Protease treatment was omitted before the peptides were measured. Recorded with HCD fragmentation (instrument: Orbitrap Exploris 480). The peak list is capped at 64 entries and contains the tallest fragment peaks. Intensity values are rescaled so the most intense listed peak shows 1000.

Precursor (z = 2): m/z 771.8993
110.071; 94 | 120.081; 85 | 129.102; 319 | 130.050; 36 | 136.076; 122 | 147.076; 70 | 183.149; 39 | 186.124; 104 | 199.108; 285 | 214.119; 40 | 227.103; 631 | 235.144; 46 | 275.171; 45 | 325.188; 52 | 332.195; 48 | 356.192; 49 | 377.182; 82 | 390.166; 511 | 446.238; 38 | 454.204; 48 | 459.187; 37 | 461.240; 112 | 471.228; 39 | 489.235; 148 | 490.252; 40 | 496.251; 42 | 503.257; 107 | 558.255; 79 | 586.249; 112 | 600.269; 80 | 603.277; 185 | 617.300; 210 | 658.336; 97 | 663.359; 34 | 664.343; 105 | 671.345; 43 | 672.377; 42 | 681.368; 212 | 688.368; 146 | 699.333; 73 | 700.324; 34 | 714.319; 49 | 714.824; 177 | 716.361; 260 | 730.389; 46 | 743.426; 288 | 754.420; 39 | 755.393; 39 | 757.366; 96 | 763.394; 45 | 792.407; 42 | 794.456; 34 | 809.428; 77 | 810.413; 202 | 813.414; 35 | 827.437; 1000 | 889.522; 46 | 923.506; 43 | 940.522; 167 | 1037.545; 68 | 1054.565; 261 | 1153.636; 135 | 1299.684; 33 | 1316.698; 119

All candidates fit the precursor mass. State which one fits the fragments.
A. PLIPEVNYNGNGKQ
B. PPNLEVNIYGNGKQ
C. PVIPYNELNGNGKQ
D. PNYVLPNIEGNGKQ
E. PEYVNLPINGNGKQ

E, i.e. PEYVNLPINGNGKQ.

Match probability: 99%
Assigned peaks: 130.050 y1-NH3, 136.076 imm(Y), 147.076 y1, 186.124 internal GK, 199.108 a2, 214.119 internal VN, 227.103 b2, 275.171 y2, 325.188 internal NLP, 332.195 y3, 377.182 internal YVN, 390.166 b3, 446.238 y4, 461.240 a4, 471.228 b4-H2O, 489.235 b4, 496.251 internal PINGN, 503.257 y5, 586.249 b5-NH3, 600.269 y6-NH3, 603.277 b5, 617.300 y6, 688.368 a6, 699.333 b6-NH3, 716.361 b6, 730.389 y7, 763.394 precursor-NH3++, 810.413 y8-NH3, 813.414 b7, 827.437 y8, 940.522 y9, 1037.545 y10-NH3, 1054.565 y10, 1153.636 y11, 1316.698 y12